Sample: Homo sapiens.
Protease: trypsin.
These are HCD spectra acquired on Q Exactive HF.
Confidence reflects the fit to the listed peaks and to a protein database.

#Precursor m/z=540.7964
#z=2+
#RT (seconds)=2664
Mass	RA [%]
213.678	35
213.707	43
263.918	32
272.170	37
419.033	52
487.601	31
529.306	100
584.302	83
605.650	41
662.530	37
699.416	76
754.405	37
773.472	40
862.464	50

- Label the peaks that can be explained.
  272.17: y2 +PR
529.31: y5 +GTV
699.42: y6 +K(ac)
862.46: y7 +Y

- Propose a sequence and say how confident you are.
  AFYK(ac)GTVPR 99%

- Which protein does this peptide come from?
  Tricarboxylate transport protein, mitochondrial (SLC25A1, P53007), residues 274 to 282.